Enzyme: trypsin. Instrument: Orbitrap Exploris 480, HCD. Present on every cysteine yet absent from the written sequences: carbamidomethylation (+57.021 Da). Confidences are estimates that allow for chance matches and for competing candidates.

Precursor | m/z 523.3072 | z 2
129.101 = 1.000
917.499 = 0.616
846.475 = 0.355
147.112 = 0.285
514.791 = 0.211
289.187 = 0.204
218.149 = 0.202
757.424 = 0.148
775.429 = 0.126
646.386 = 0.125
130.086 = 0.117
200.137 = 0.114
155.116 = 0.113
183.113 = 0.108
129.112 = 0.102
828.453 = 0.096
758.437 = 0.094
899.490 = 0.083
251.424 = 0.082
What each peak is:
* 147.112 = y1 +K
* 218.149 = y2 +A
* 289.187 = y3 +A
* 646.386 = y6 +MLL
* 775.429 = y7 +E
* 846.475 = y8 +A
* 917.499 = y9 +A
* 200.137 = b2 +KA
* 757.424 = b7
* 828.453 = b8 +A
* 899.490 = b9 +A
* 129.101 = y1-H2O
* 130.086 = y1-NH3
* 183.113 = b2-NH3
* 514.791 = p-NH3++
Top hit: KAAEMLLAAK (99%)
Mods: none
Elemental formula: C46H84N12O13S
Precursor mass error: -0.3 ppm
Explained intensity: 91%
Bond coverage: 7 of 9
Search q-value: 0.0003
Stretches of unproven order: M5-L7